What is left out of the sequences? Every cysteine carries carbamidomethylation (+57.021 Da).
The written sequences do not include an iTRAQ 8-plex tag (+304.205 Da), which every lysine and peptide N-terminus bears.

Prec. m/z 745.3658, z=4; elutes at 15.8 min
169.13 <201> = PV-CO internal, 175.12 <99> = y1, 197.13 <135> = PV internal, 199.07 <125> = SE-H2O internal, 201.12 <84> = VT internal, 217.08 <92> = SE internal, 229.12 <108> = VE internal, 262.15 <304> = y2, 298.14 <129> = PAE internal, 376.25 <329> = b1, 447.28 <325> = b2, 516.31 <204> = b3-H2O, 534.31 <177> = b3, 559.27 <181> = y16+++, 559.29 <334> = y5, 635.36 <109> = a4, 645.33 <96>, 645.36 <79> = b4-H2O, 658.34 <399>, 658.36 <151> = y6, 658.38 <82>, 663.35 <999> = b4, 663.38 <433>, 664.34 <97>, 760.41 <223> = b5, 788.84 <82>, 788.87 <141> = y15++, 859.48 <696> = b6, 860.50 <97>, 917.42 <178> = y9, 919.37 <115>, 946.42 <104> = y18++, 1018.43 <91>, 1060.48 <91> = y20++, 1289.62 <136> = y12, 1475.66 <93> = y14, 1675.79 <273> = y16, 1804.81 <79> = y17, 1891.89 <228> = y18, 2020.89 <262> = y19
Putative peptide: AASEPVVESEVTADRTDSGDVPAESR
Estimated probability: 99%
Alternative assignments: none
Modified residues: only the fixed ones; Chemical formula: C115[13C]7H200N35[15N]O50; Calculated monoisotopic mass: 2977.4419 Da; Error: -2.6 ppm; Explained intensity: 82%; Bonds covered: 18 of 25; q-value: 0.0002; Neutral mass: 2977.434 Da

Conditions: Sample from Arachis hypogaea. Experimental condition: run type: fraction series; material: shell; extract: high-pH reversed-phase peptide fraction; itraq channels: mixed treatment conditions. The proteins had been digested by trypsin. Run on TripleTOF 5600.